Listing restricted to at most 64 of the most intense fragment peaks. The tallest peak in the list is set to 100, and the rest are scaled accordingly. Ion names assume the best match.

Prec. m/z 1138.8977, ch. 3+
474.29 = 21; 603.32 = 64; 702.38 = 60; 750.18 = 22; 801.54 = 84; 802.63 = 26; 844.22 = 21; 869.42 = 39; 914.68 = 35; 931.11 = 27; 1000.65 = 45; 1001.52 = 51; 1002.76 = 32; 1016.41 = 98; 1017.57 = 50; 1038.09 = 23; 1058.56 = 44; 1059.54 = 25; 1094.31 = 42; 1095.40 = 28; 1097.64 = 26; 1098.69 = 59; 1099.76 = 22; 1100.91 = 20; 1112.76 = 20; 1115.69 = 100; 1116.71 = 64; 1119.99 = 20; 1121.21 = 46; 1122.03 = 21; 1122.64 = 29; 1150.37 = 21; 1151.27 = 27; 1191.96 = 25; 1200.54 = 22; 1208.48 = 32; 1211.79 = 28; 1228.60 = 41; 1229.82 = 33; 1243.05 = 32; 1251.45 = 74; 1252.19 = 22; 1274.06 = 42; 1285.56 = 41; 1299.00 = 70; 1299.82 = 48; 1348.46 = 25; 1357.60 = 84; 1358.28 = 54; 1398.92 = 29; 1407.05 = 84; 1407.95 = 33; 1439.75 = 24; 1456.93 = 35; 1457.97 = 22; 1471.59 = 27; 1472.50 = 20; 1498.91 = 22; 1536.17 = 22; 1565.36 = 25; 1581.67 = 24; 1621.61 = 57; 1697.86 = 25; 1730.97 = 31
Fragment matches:
- 474.29: y4
- 603.32: y5
- 702.38: y6
- 801.54: y7
- 914.68: y8
- 1001.52: y9
- 1115.69: y10
- 1228.60: y11
- 1456.93: y13
- 1200.54: y22++
- 1274.06: y23++
- 869.42: b8
- 1016.41: b9
- 1285.56: b12
- 1094.31: b20++
- 1150.37: b21++
- 1251.45: b23++
- 1357.60: b25++
- 1407.05: b26++
- 1471.59: b27++
- 1536.17: b28++
- 1097.64: y10-H2O
- 1439.75: y13-NH3
- 1581.67: b15-H2O
- 802.63: y7 13C
- 1017.57: b9 13C
- 1116.71: y10 13C
- 1457.97: y13 13C
Candidates, best first:
#1 LPEGIEMVM[Oxidation]PGDNVTMEVDLINSIVVEEGLR, probable, 90%
#2 LPEGIEM[Oxidation]VMPGDNVTMEVDLINSIVVEEGLR, unlikely, 5%
Localization is not certain.
Modifications: oxidation on M9
Elemental formula: C146H244N36O51S3
Monoisotopic mass: 3413.6768 Da
Error: -1.6 ppm
Stretches of unproven order: L1-V8, P10-D12, N13-V18, D19-L20, G29-R31

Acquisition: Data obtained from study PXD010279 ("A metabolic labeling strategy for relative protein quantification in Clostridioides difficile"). The sample is from Clostridioides difficile 630. The study establishes 15N metabolic labeling for relative protein quantification in Clostridioides difficile 630Δerm. Cytosolic proteomes of cells grown in complex medium (BHI) and two minimal media (CDMM, CDCM), harvested in late exponential and early stationary phase in biological triplicates, were spiked with a 15N-labelled heavy standard and compared with label-free quantification (NSAF, LFQ). Experimental condition: strain: 630Δerm; material: cells; extract: cytosolic protein fraction; medium: brain heart infusion (BHI) complex medium; time: late exponential phase; internal standard: 15N-labelled cells grown on 15N-CDCM. Digestion protease: trypsin. Instrument = LTQ Orbitrap Velos; fragmentation = CID. Fragment m/z values are accurate only to about 0.5.